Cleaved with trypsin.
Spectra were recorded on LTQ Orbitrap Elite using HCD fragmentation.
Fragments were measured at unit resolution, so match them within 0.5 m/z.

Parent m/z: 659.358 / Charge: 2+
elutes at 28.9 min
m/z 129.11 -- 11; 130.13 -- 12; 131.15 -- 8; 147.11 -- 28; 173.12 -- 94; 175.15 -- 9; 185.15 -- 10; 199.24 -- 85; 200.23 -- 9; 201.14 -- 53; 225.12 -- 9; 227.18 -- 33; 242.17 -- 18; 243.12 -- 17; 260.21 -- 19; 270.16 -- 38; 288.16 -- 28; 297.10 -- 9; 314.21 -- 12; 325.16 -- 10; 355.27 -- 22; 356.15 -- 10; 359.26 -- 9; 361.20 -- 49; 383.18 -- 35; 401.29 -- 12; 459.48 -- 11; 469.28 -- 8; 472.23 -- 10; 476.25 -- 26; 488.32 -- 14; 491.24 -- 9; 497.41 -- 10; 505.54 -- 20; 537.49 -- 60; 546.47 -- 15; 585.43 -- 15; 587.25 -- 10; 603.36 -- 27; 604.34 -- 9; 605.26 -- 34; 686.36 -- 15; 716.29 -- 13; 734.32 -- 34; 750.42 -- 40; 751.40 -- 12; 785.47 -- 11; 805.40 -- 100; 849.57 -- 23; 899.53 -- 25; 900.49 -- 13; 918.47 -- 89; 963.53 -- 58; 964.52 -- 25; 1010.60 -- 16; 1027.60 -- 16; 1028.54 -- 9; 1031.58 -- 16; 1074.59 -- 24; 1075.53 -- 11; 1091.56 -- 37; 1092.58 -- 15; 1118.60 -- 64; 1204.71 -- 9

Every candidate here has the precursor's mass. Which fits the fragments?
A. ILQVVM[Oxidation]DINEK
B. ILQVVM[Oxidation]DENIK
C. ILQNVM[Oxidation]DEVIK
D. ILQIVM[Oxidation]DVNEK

C, peptide ILQNVM[Oxidation]DEVIK. Tally of matched b and y ions: 8 for A, 9 for B, 14 for C and 9 for D.

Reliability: confident
Annotation: a2 at 199.24, y8 at 963.53, y6 at 750.42, y9 at 1091.56, b2 at 227.18, y1 at 147.11, y5 at 603.36, y8 iso1 at 964.52, y9-NH3 at 1074.59, y7 at 849.57, b3 at 355.27, y2 at 260.21, y2-H2O at 242.17, y9 iso1 at 1092.58, y9 2+ at 546.47, y4 at 488.32, y6 iso1 at 751.40, y1-NH3 at 130.13, y9-NH3 iso1 at 1075.53, y1-H2O at 129.11, y5 iso1 at 604.34, y3 at 359.26, y10 at 1204.71, b4 at 469.28